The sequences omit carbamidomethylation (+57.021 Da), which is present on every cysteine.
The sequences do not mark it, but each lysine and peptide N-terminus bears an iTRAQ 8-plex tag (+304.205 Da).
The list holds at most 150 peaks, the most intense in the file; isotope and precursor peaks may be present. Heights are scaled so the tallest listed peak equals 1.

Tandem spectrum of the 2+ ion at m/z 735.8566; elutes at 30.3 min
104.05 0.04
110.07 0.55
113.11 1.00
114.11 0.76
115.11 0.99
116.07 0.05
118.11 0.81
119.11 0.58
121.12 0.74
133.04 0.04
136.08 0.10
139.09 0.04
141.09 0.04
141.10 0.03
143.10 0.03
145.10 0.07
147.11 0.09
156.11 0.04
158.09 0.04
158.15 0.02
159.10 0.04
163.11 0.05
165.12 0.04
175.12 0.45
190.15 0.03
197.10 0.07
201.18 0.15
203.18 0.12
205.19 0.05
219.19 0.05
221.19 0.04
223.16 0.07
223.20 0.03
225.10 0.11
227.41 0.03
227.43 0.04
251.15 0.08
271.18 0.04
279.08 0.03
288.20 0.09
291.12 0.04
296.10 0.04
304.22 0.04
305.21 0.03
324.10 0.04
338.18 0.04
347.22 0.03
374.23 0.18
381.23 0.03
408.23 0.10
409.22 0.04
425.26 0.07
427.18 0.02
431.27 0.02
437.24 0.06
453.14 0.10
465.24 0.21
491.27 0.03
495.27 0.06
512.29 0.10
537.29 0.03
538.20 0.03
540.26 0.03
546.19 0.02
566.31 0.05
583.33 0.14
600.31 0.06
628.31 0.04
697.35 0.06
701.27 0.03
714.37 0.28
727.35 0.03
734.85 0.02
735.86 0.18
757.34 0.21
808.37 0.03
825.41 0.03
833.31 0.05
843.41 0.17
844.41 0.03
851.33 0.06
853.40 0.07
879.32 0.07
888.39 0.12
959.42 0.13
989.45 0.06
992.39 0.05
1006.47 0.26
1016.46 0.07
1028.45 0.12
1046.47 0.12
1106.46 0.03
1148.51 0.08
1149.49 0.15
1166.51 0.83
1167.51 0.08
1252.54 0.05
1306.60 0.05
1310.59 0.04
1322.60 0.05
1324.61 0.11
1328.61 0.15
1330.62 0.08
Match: CYEMASHLR - 99%
Modified residues: only the fixed ones
Calculated mass: 1469.7062 Da
Intensity explained: 70%
Backbone bonds with an ion: 8 of 8
Protein: Profilin (PFN1, A0A452G587)
Location: 128-136
Taxon: Capra hircus
Precursor neutral mass: 1469.699 Da
Peak annotations: 113.11 (reporter ion), 115.11 (reporter ion), 118.11 (reporter ion), 114.11 (reporter ion), 121.12 (reporter ion), 119.11 (reporter ion), 110.07 (Imm-H), 175.12 (y1), 714.37 (y6), 1006.47 (y8), 465.24 (b1), 757.34 (b3), 735.86 (precursor^2), 843.41 (y7), 583.33 (y5), 959.42 (b5), 1046.47 (b6), 1028.45 (b6-H2O), 888.39 (b4), 225.10 (internal-SH), 408.23 (y3-NH3), 136.08 (Imm-Y), 512.29 (y4), 288.20 (y2), 251.15 (internal-HL), 425.26 (y3), 197.10 (internal-SH-CO), 223.16 (internal-HL-CO), 437.24 (a1), 495.27 (y4-NH3), 697.35 (y6-NH3), 989.45 (y8-NH3), 600.31 (a2), 566.31 (y5-NH3), 104.05 (Imm-M), 409.22 (internal-ASHL), 133.04 (Imm-C(cam)), 628.31 (b2), 338.18 (internal-SHL), 158.09 (y1-NH3), 271.18 (y2-NH3), 825.41 (y7-H2O), 305.21 (cleaved tag), 727.35 (precursor-NH3^2)

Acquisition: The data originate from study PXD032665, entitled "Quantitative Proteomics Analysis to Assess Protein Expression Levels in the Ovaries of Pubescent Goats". This one is from Capra hircus. The sample: strain: Anhui white goat; material: ovary; itraq mix: prepubertal and pubertal ovaries. Digestion: trypsin. Spectra from Q Exactive HF.